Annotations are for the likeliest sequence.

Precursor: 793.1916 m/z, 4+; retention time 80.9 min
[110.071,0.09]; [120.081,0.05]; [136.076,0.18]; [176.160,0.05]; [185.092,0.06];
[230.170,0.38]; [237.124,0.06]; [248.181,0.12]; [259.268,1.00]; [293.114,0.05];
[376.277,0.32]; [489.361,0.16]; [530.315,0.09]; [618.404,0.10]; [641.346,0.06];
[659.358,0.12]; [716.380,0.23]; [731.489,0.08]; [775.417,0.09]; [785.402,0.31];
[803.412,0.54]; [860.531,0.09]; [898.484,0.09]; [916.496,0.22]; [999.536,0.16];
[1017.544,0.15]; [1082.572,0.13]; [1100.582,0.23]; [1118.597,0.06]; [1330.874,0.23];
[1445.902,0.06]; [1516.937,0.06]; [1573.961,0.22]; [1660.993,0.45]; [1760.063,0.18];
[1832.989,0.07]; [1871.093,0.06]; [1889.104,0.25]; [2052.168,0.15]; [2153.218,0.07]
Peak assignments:
Imm-Y	136.076
tag ion	230.170
internal YE	293.114
y1	376.277
y2	489.361
b4	530.315
y3	618.404
b5-H2O	641.346
b5	659.358
b6	716.380
y4	731.489
a7	775.417
b7-H2O	785.402
b7	803.412
y5	860.531
b8-H2O	898.484
b8	916.496
b9-H2O	999.536
b9	1017.544
b10-H2O	1100.582
b10	1118.597
y7	1330.874
y8	1445.902
y9	1516.937
y10	1573.961
y11	1660.993
y12	1760.063
y13-H2O	1871.093
y13	1889.104
y14	2052.168
y15	2153.218
Putative peptide: [TMT6plex]-AAGTEGSLTTYEVSGADK[TMT6plex]IELELK[TMT6plex]
How sure: very high
Formula: C131[13C]12H236N29[15N]3O47
Calculated monoisotopic mass: 3168.7374 Da
Precursor error: -0.0 ppm
Share of listed intensity explained: 77%
Cleavages seen: 19 of 23
Neutral mass: 3168.737 Da

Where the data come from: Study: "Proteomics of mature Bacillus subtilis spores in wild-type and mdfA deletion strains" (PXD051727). Organism: Bacillus subtilis PY79. The sample was digested using trypsin. Tandem mass spectra were obtained on Orbitrap Fusion.